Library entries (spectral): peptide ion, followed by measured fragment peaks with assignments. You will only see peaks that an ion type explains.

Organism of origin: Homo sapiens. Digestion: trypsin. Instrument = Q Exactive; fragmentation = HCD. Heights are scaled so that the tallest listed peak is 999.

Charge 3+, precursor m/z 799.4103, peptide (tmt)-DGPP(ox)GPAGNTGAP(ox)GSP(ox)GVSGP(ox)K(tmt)
[143.082,119] = int P(ox)G-CO
[171.076,449] = int P(ox)G
[188.103,66] = int NT-CO
[216.098,57] = int NT
[230.113,129] = int TGA
[230.170,187] = cleaved tag
[240.098,140] = int P(ox)GS-H2O
[255.109,66] = int GNT-H2O
[258.108,367] = int P(ox)GS
[270.145,112] = int P(ox)GV
[273.119,58] = int GNT
[339.167,73] = int P(ox)GPA
[340.161,71] = int PAGN
[345.197,161] = b1+
[357.177,85] = int SP(ox)GV
[402.219,200] = b2+
[428.178,59] = int P(ox)GSP(ox)G
[451.761,297] = y7++
[489.323,487] = y2+
[499.275,207] = b3+
[546.345,509] = y3+
[580.311,138] = y10++
[612.321,78] = b4+
[615.368,100] = y4-H2O+
[633.377,999] = y4+
[641.346,61] = a5+
[651.332,52] = b5-H2O+
[669.341,813] = b5+
[732.446,136] = y5+
[789.468,124] = y6+
[809.435,133] = a7+
[837.431,344] = b7+
[884.502,47] = y7-H2O+
[894.449,209] = b8+
[902.514,678] = y7+
[989.547,66] = y8+
[1008.495,207] = b9+
[1046.570,54] = y9+
[1109.544,55] = b10+
[1148.555,45] = b11-H2O+
[1159.616,446] = y10+
[1166.563,262] = b11+
[1209.606,216] = a12+
[1220.577,61] = b12-NH3+
[1237.600,384] = b12+
Confidence: probable

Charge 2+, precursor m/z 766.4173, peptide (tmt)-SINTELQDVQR
[158.092,65] = y1-NH3+
[175.119,533] = y1+
[228.134,49] = int IN
[230.170,836] = cleaved tag
[244.092,39] = int QD
[286.150,216] = y2-NH3+
[289.207,192] = a1+
[303.177,36] = y2+
[317.202,414] = b1+
[357.176,46] = int LQD
[385.220,38] = y3-NH3+
[402.245,999] = y3+
[402.289,226] = a2+
[430.285,311] = b2+
[500.245,49] = y4-NH3+
[517.272,136] = y4+
[544.331,250] = b3+
[617.383,38] = a4+
[645.376,134] = b4+
[746.422,148] = a5+
[757.407,53] = precursor-H2O++
[757.906,142] = precursor-NH3++
[758.413,319] = y6+
[774.418,600] = b5+
[859.503,41] = a6+
[887.507,232] = b6+
[988.508,125] = y8+
[1015.558,173] = b7+
[1085.515,45] = y9-NH3+
[1102.548,249] = y9+
[1112.577,49] = b8-H2O+
[1113.578,57] = b8-H2O+ M+1
[1130.585,593] = b8+
[1215.635,142] = y10+
[1229.653,60] = b9+
Confidence: confident

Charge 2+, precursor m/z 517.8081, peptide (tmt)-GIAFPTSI
[120.081,155] = imm(F)
[132.102,100] = y1+
[171.076,31] = int TS-H2O
[171.113,72] = int PT-CO
[181.097,110] = int PT-H2O
[189.087,22] = int TS
[199.108,50] = int PT
[201.124,57] = y2-H2O+
[219.134,163] = y2+
[230.170,85] = cleaved tag
[259.197,18] = a1+
[268.129,42] = int PTS-H2O
[286.140,13] = int PTS
[287.192,131] = b1+
[372.281,173] = a2+
[400.276,364] = b2+
[417.235,21] = y4+
[443.318,115] = a3+
[471.313,999] = b3+
[590.387,335] = a4+
[618.381,750] = b4+
[715.436,22] = b5+
[788.486,27] = a6+
[798.473,55] = b6-H2O+
[816.481,33] = b6+
Confidence: confident

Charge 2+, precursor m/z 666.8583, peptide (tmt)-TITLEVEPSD
[134.045,16] = y1+
[157.097,175] = int PS-CO
[185.092,291] = int PS
[197.129,25] = int IT-H2O
[201.124,35] = int EV-CO
[203.066,38] = y2-H2O+
[215.139,45] = int IT
[221.077,262] = y2+
[229.118,29] = int EV
[230.170,436] = cleaved tag
[243.134,15] = int LE
[300.120,48] = y3-H2O+
[303.223,46] = a1+
[318.130,491] = y3+
[331.218,182] = b1+
[416.307,62] = a2+
[426.292,15] = b2-H2O+
[444.302,222] = b2+
[517.355,29] = a3+
[527.339,94] = b3-H2O+
[545.350,360] = b3+
[630.441,81] = a4+
[640.425,98] = b4-H2O+
[658.434,324] = b4+
[759.482,150] = a5+
[787.477,999] = b5+
[858.551,45] = a6+
[886.545,232] = b6+
[987.589,33] = a7+
[1015.589,115] = b7+
Confidence: confident

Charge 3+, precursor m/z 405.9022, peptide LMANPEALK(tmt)
[230.170,770] = cleaved tag
[359.250,26] = y1-NH3+
[376.276,999] = y1+
[489.360,616] = y2+
[499.265,60] = a5+
[527.260,185] = b5+
[560.397,321] = y3+
[628.309,60] = a6+
[656.303,181] = b6+
[671.429,47] = y4-H2O+
[689.439,53] = y4+
[699.343,34] = a7+
[727.338,62] = b7+
Confidence: probable